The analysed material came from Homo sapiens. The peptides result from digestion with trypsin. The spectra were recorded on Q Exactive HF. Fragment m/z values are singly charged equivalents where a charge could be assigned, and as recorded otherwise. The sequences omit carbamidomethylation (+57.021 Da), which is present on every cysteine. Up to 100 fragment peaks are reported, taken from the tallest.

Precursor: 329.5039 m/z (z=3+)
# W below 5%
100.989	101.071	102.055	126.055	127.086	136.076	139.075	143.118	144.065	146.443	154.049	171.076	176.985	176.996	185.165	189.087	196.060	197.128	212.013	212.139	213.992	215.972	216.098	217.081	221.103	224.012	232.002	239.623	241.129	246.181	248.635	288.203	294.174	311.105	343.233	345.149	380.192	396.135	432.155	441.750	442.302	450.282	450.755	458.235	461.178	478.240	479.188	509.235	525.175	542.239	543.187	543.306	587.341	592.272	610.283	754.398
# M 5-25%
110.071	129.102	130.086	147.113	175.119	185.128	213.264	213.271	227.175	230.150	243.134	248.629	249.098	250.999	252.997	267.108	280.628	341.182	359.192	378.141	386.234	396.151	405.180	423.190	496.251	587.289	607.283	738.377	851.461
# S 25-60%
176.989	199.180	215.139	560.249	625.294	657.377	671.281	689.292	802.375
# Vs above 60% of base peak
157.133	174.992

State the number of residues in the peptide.
8 amino acid residues.

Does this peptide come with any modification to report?
Yes, record oxidation on M7.

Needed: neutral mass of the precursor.
Result 985.490 Da; calc: (m/z − 1.00728) × 3.

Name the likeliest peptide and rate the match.
ALIEHEM(ox)K [confident]

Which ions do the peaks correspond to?
* 102.055 = immonium E
* 110.071 = immonium H
* 129.102 = y1-H2O
* 130.086 = y1-NH3
* 147.113 = y1
* 157.133 = a2
* 185.128 = b2
* 230.150 = y2-CH4SO
* 248.629 = y4-CH4SO(2+)
* 280.628 = y4(2+)
* 345.149 = y5(2+)
* 359.192 = y3-CH4SO
* 378.141 = int(EHE-H2O)
* 380.192 = int(IEH)
* 396.151 = int(EHE)
* 405.180 = y3-H2O
* 423.190 = y3
* 458.235 = y7(2+)
* 496.251 = y4-CH4SO
* 509.235 = int(IEHE)
* 542.239 = y4-H2O
* 543.187 = int(EHEM(ox))
* 560.249 = y4
* 625.294 = y5-CH4SO
* 671.281 = y5-H2O
* 689.292 = y5
* 738.377 = y6-CH4SO
* 802.375 = y6
* 851.461 = y7-CH4SO

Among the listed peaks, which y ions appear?
y1, y3, y4, y5, y6 and y7.

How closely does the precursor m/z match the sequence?
Against the calculated m/z of 329.5040, the error is -0.4 ppm.

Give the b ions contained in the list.
b2.

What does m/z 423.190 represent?
The ion y3 gives the peak at m/z 423.190; it corresponds to the last 3 residues (EMK), charge 1+.